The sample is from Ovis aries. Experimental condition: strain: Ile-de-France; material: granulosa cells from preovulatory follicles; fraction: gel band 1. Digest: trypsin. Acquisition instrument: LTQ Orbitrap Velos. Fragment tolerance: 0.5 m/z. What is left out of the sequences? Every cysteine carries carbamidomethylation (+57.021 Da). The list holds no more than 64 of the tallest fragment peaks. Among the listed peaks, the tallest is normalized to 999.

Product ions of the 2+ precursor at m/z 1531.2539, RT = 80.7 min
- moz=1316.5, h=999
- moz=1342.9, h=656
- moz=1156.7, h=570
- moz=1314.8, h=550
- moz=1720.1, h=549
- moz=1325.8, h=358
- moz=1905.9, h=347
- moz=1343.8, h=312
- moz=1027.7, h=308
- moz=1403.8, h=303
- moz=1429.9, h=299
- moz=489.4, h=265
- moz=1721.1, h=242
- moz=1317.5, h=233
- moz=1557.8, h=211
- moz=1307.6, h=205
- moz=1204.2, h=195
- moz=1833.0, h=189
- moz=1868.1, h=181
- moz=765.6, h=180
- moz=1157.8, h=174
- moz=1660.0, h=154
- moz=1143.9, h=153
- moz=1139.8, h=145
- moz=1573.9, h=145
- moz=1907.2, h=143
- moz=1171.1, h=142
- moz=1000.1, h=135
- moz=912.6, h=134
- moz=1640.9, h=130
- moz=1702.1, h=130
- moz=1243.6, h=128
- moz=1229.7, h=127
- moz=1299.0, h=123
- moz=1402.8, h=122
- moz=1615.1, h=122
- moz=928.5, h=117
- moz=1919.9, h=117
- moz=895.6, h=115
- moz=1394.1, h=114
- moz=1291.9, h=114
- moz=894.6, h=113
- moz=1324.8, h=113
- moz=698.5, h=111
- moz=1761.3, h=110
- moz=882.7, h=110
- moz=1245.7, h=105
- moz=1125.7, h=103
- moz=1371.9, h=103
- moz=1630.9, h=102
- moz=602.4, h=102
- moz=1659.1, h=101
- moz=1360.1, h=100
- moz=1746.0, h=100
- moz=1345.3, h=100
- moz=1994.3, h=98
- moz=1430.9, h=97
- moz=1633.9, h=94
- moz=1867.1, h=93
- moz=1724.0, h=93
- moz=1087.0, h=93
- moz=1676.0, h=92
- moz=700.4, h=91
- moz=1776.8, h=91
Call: SVEDLRNNVESVSQTSSSTFEYITQLK
Confidence: confident, 99%
Mods: none
Theoretical neutral mass: 3060.4888 Da
Explained intensity: 67%
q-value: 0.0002
Precursor neutral mass: 3060.493 Da
Assigned peaks: 489.4 (y4) | 602.4 (y5) | 700.4 (b6) | 765.6 (y6) | 894.6 (y7) | 928.5 (b8) | 1027.7 (b9) | 1125.7 (y9-NH3) | 1139.8 (b10-NH3) | 1156.7 (b10) | 1157.8 (b10 isotope) | 1229.7 (y10) | 1243.6 (b11) | 1314.8 (a12) | 1316.5 (y23(2+)) | 1324.8 (b12-H2O) | 1325.8 (b12-NH3) | 1342.9 (b12) | 1343.8 (b12 isotope) | 1403.8 (y12) | 1429.9 (b13) | 1430.9 (b13 isotope) | 1557.8 (b14) | 1640.9 (b15-H2O) | 1659.1 (b15) | 1702.1 (y15-H2O) | 1720.1 (y15) | 1721.1 (y15 isotope) | 1746.0 (b16) | 1833.0 (b17) | 1905.9 (y17) | 1919.9 (b18)